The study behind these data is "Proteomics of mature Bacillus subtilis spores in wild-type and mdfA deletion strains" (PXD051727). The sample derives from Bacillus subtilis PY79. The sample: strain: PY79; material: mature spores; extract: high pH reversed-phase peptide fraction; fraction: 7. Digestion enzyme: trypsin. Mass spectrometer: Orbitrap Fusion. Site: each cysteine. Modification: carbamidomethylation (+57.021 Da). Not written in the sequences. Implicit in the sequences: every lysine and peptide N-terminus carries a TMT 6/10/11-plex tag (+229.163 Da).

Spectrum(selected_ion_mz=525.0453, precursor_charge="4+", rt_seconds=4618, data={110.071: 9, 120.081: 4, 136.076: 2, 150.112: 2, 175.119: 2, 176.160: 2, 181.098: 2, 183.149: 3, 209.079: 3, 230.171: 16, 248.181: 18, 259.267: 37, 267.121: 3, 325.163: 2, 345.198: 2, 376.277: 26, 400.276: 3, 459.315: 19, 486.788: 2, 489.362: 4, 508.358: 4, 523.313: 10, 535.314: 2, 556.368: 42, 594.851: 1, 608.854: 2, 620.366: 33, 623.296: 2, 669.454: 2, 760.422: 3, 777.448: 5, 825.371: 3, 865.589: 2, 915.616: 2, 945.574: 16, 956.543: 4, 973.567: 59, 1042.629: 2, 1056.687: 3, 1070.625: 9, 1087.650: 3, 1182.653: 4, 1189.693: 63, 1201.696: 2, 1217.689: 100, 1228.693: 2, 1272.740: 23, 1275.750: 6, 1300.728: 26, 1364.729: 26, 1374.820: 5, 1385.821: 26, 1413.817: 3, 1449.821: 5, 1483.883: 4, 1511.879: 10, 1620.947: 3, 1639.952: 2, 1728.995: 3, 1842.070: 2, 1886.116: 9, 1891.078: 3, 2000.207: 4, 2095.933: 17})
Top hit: DYLRPVPFM[Oxidation]LPM[Oxidation]K
Confidence in the match: high
Mods: oxidation on M9 and oxidation on M12
Elemental formula: C92[13C]8H159N19[15N]2O23S2
Calculated mass: 2096.1568 Da
Precursor error: -2.3 ppm
Intensity explained: 66%
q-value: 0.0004
Stretches of unproven order: Y2-R4, P5-V6
Ion assignments: imm. F = 120.081, imm. Y = 136.076, cleaved tag = 230.171, b1 = 345.198, y1 = 376.277, y2-CH4SO = 459.315, y2 = 523.313, y3-CH4SO = 556.368, y3 = 620.366, y4-CH4SO = 669.454, b4-NH3 = 760.422, b4 = 777.448, a6 = 945.574, b6-NH3 = 956.543, b6 = 973.567, a7 = 1042.629, b7 = 1070.625, a8 = 1189.693, b8 = 1217.689, b9-CH4SO = 1300.728, b9 = 1364.729, b10-CH4SO = 1413.817